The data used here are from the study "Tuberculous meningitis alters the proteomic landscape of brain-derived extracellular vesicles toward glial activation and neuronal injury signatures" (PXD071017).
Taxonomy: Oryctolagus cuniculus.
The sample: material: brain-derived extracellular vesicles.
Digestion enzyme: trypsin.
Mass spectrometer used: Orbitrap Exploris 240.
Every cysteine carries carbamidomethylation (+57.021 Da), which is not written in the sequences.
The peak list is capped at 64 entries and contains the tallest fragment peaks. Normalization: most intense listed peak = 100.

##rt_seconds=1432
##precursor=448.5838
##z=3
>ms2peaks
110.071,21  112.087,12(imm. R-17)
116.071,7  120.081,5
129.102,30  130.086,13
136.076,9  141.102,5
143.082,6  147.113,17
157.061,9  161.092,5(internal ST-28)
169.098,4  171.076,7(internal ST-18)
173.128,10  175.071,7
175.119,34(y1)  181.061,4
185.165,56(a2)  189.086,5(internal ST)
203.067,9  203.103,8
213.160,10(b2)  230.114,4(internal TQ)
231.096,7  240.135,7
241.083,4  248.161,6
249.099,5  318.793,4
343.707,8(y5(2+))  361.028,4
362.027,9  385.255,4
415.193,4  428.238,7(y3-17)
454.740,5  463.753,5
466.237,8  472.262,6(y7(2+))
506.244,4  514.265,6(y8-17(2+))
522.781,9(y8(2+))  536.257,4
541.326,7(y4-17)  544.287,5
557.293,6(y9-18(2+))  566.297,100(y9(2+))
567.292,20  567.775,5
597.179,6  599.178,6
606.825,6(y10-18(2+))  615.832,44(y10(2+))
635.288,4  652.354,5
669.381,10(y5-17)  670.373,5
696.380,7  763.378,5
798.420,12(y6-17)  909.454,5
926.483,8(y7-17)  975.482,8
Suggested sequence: IVSTQEQLNRR (confident, 99%)
Mods: none | Formula: C55H98N20O19 | Matched intensity: 53% | Measured neutral mass: 1342.730 Da